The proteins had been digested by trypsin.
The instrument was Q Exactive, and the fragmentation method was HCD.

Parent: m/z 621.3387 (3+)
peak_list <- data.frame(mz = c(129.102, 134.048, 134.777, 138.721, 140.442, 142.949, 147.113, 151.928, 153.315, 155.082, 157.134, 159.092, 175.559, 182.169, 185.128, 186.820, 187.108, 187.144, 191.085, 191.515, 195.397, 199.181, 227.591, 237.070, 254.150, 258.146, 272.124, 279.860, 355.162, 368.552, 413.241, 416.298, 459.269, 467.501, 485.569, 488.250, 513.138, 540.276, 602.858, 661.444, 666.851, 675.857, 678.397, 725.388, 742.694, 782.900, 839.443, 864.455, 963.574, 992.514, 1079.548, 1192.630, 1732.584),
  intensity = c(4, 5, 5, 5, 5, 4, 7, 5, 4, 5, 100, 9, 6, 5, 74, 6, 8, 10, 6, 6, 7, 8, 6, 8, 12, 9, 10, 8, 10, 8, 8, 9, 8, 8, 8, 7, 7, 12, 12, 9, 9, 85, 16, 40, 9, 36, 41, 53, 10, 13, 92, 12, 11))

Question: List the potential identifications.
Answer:
1. ALLDVGTISQGEFDRLK: 0.99

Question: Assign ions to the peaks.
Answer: 129.102 y1-H2O; 147.113 y1; 157.134 a2; 185.128 b2; 258.146 internal VGT; 272.124 internal DVG; 413.241 b4; 416.298 y3; 488.250 y8-NH3²⁺; 540.276 y9²⁺; 666.851 y12-H2O²⁺; 675.857 y12²⁺; 678.397 y5; 725.388 y13²⁺; 782.900 y14²⁺; 839.443 y15²⁺; 864.455 y7; 992.514 y8; 1079.548 y9; 1192.630 y10

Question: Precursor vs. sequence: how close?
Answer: Calculated m/z: 621.3388; error: -0.1 ppm.

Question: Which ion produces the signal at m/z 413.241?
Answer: Ion: b4. m/z: 413.241. Corresponds to the first 4 residues (ALLD), charge 1+.